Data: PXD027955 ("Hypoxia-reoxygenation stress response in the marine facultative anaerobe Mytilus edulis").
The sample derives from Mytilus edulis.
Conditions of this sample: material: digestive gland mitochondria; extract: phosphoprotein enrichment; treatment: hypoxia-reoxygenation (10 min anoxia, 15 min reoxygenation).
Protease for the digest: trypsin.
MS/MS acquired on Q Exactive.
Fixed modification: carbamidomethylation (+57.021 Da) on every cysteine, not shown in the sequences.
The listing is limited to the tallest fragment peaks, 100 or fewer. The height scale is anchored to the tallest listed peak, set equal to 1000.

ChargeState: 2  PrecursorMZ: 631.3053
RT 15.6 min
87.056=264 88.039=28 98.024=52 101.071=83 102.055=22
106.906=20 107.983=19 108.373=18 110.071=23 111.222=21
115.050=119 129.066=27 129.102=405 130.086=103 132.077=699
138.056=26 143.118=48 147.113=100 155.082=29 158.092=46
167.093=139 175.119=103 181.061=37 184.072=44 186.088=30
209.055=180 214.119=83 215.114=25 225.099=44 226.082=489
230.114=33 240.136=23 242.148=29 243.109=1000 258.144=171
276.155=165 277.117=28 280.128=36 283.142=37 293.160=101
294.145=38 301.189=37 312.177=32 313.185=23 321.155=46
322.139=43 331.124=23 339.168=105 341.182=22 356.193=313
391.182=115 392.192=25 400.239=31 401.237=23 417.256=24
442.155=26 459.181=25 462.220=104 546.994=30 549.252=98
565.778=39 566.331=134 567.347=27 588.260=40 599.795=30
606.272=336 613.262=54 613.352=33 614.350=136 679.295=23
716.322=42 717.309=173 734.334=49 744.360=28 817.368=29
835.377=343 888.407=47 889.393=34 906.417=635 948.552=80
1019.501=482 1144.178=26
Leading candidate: NQIATQGSADEK
Chance of being right: 0.99
Also possible: none close
Precursor mass error: +1.1 ppm; Explained intensity: 67%; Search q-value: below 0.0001; Protein match: Adk (MEDL_29459, A0A8S3S612); Location: 460-471; Organism: Mytilus edulis; Neutral mass: 1260.596 Da
Interpreted peaks: 147.11 -> y1, 276.16 -> y2, 391.18 -> y3, 462.22 -> y4, 549.25 -> y5, 606.27 -> y6, 734.33 -> y7, 835.38 -> y8, 906.42 -> y9, 1019.50 -> y10, 243.11 -> b2, 356.19 -> b3, 129.10 -> y1-H2O, 130.09 -> y1-NH3, 258.14 -> y2-H2O, 588.26 -> y6-H2O, 716.32 -> y7-H2O, 717.31 -> y7-NH3, 817.37 -> y8-H2O, 888.41 -> y9-H2O, 889.39 -> y9-NH3, 225.10 -> b2-H2O, 226.08 -> b2-NH3, 339.17 -> b3-NH3, 87.06 -> a1, 215.11 -> a2, 158.09 -> QG-CO internal, 186.09 -> QG internal, 230.11 -> TQ internal, 242.15 -> QI internal, 313.19 -> QIA internal, 331.12 -> GSAD internal, 88.04 -> imm. D, 101.07 -> imm. Q, 102.06 -> imm. E